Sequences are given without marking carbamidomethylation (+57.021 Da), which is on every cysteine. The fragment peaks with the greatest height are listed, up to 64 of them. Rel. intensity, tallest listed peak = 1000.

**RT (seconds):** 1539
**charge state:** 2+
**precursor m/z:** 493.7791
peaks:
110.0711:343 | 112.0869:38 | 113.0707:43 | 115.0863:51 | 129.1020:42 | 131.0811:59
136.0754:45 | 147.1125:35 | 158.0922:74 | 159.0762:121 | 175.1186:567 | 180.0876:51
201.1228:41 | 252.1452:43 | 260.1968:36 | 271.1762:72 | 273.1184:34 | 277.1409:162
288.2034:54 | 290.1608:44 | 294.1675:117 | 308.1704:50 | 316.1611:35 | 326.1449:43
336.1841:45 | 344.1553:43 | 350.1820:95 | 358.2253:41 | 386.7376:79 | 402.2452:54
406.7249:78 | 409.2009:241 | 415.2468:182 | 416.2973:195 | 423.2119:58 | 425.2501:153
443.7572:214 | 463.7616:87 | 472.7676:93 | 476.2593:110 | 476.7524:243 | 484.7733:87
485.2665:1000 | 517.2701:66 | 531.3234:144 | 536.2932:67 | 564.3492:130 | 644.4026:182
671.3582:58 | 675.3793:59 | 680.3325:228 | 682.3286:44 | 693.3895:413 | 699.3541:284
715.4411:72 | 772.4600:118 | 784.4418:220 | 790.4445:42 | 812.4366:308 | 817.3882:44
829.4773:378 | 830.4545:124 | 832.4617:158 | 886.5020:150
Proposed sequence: HRELYLR 99%
Modifications: none
Monoisotopic mass: 985.5457 Da
Bonds covered: 6 of 6
Protein match: Very-long-chain (3R)-3-hydroxyacyl-CoA dehydratase 3 (HACD3, Q9P035)
Stretches of unproven order: none
Explained peaks:
mz,ion
110.0711,Imm-H
112.0869,Imm-R-NH3
136.0754,Imm-Y
158.0922,y1-NH3
175.1186,y1
271.1762,y2-NH3
277.1409,b2-NH3
288.2034,y2
294.1675,b2
350.1820,b5++
406.7249,b6++
423.2119,b3
425.2501,y6++
484.7733,parent-H2O++
485.2665,parent-NH3++
536.2932,b4
564.3492,y4
671.3582,a5
675.3793,y5-H2O
682.3286,b5-NH3
693.3895,y5
699.3541,b5
784.4418,a6
812.4366,b6
832.4617,y6-NH3

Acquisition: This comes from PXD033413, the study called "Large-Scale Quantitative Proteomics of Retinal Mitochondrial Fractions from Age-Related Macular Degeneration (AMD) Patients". The sample derives from Homo sapiens. Digest: trypsin. Instrument | Orbitrap Fusion Lumos.